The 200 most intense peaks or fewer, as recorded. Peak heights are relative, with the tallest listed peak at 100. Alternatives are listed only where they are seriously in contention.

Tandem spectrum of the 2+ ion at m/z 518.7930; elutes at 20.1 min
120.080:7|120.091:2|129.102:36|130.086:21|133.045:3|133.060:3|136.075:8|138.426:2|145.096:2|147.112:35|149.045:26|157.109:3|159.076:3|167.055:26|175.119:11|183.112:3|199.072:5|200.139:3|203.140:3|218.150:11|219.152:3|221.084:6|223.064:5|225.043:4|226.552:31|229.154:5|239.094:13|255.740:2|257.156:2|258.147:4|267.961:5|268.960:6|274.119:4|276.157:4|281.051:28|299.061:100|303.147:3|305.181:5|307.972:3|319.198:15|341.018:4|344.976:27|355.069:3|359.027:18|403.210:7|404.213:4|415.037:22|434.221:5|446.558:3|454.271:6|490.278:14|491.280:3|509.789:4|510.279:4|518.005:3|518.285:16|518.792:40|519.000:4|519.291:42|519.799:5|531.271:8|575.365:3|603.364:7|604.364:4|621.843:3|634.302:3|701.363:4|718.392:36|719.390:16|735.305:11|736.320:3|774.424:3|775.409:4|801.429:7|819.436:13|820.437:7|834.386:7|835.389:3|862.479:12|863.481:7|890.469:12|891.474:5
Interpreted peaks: 129.102 y_1-H2O | 130.086 y_1-NH3 | 136.075 imm. Y | 147.112 y_1 | 200.139 y_2-H2O | 218.150 y_2 | 219.152 y_2 isotope | 303.147 b_2-NH3 | 319.198 y_3 | 434.221 y_4 | 490.278 b_4 | 491.280 b_4 isotope | 509.789 precursor-H2O++ | 510.279 precursor-NH3++ | 518.792 precursor++ | 519.291 precursor++ isotope | 575.365 a_5 | 603.364 b_5 | 604.364 b_5 isotope | 701.363 b_6-NH3 | 718.392 b_6 | 719.390 b_6 isotope | 801.429 b_7-H2O | 819.436 b_7 | 820.437 b_7 isotope | 862.479 y_8-H2O | 863.481 y_8-H2O isotope | 890.469 b_8 | 891.474 b_8 isotope
Match: RYVAIDTAK
Match confidence: high, 99%
Close rivals: -
Modifications: none
Formula: C46H77N13O14
Calculated monoisotopic mass: 1035.5713 Da
Mass error: +0.1 ppm
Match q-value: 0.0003
Taxon: Fervidobacterium changbaicum
Measured neutral mass: 1035.571 Da
Specificity: one end was not made by the enzyme

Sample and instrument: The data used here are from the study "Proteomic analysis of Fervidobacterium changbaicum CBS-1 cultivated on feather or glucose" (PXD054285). The sample comes from Fervidobacterium changbaicum. Sample details: strain: CBS-1; genome: CP026721. Protein cleavage by trypsin. Tandem mass spectra were obtained on Orbitrap Exploris 480.